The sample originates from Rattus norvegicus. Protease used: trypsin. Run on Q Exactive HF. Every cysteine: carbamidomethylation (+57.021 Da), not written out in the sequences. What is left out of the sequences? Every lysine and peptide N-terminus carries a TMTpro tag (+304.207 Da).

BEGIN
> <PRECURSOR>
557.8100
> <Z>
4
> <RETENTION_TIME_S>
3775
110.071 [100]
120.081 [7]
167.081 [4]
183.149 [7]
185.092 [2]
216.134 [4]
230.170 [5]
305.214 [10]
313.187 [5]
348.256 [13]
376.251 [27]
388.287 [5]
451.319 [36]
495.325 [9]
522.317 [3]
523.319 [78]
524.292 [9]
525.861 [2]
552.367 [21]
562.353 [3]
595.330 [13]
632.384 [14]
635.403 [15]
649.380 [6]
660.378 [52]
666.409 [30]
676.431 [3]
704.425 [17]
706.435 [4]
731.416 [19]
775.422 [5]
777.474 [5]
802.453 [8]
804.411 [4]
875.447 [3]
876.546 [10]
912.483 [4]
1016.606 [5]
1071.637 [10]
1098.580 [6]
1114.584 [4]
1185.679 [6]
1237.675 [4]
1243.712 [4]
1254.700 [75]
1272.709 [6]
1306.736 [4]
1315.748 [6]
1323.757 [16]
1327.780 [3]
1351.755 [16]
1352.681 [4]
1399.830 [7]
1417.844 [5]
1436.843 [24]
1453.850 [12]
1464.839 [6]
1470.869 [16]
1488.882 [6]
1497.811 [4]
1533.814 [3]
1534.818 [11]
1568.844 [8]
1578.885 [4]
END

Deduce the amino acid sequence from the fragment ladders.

The uncharged mass of the precursor at m/z 557.8100 (4+) is 2227.211 Da.

y ladder, starting at 19.018 for water plus a proton, read from the C-terminus:
y1 451.319: +432.301 = K(+304.21)
y2 552.367: +101.048 = T
y3 666.409: +114.042 = N
y5 876.546: +210.137 = a gap consistent with L/I + P
y(n) 1497.811: +621.265 = a stretch that the mass alone does not identify
y(n) 1568.844: +71.033 = A
Delta mass, final y ion to intact peptide (MH+): 659.37 = a stretch that the mass alone does not identify

Series: b; read from: N-terminus; start: a proton (1.007):
b1 376.251: +375.244 = A with the terminal +304.21
b2 523.319: +147.068 = F
b3 660.378: +137.059 = H
b4 731.416: +71.038 = A
b5 802.453: +71.037 = A
b7 1071.637: +269.184 = a gap consistent with L/I + R
b8 1185.679: +114.042 = N
b9 1352.681: +167.002 = S(+79.97)

Result: AFHAA[269.184 Da]NS[+79.9663][210.137 Da]NTK, incomplete where a mass is shown.

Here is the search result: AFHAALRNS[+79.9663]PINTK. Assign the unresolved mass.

LR accounts for the 269.184 gap (calc. 269.185).
PI accounts for the 210.137 gap (calc. 210.137).
Whole peptide: calculated 2227.212 Da, measured 2227.211.

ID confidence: 99%
Peak annotations: {"immonium H": 110.071, "immonium F": 120.081, "intact tag": 305.214, "a1": 348.256, "b1": 376.251, "y1": 451.319, "a2": 495.325, "b2": 523.319, "y2": 552.367, "a3": 632.384, "y3-NH3": 649.380, "b3": 660.378, "y3": 666.409, "b4": 731.416, "b5": 802.453, "y5": 876.546, "b7": 1071.637, "b8": 1185.679, "b9-H3PO4": 1254.700, "b10-H3PO4": 1351.755, "b9": 1352.681, "y10-H3PO4": 1399.830, "b11-H3PO4": 1464.839, "y11-H3PO4": 1470.869, "y10": 1497.811, "y11": 1568.844, "b12-H3PO4": 1578.885}